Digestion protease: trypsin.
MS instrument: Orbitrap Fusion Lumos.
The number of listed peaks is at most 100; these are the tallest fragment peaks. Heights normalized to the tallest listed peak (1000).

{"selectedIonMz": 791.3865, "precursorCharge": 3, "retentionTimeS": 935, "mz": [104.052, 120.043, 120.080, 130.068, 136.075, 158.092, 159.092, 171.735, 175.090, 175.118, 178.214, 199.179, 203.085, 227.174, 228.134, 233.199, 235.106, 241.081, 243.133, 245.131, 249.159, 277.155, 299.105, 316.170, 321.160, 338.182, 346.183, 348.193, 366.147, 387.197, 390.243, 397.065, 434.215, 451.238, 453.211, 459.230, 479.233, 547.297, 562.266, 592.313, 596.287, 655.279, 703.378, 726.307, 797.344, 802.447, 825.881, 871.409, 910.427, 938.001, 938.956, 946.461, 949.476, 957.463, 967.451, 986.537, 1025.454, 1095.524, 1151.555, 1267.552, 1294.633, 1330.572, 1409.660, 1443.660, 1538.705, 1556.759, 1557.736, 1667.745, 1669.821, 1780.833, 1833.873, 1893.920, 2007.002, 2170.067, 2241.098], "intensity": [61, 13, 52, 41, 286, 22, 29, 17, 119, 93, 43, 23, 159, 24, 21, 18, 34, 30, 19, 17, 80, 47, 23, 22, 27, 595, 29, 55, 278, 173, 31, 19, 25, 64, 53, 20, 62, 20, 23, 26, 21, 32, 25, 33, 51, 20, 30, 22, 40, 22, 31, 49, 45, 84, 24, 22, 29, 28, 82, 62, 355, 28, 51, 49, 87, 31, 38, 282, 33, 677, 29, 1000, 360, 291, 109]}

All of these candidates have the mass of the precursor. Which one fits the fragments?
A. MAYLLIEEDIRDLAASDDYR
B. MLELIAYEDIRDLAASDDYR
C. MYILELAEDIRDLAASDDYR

A
The matched b and y ions number 20 for A, 13 for B and 12 for C.

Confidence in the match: almost certain, 99%
Ion assignments:
| m/z | ion |
|---|---|
| 175.118 | y1 |
| 338.182 | y2 |
| 453.211 | y3 |
| 726.307 | y6 |
| 797.344 | y7 |
| 910.427 | y8 |
| 1025.454 | y9 |
| 1294.633 | y11 |
| 1409.660 | y12 |
| 1538.705 | y13 |
| 1667.745 | y14 |
| 1780.833 | y15 |
| 1893.920 | y16 |
| 2007.002 | y17 |
| 2170.067 | y18 |
| 2241.098 | y19 |
| 203.085 | b2 |
| 366.147 | b3 |
| 479.233 | b4 |
| 592.313 | b5 |
| 158.092 | y1-NH3 |
| 321.160 | y2-NH3 |
| 938.956 | y16-NH3++ |
| 175.090 | a2 |
| 451.238 | a4 |
| 199.179 | int(LL-CO) |
| 227.174 | int(LL) |
| 235.106 | int(AY) |
| 243.133 | int(IE) |
| 249.159 | int(YL-CO) |
| 277.155 | int(YL) |
| 348.193 | int(AYL) |
| 104.052 | imm M |
| 136.075 | imm Y |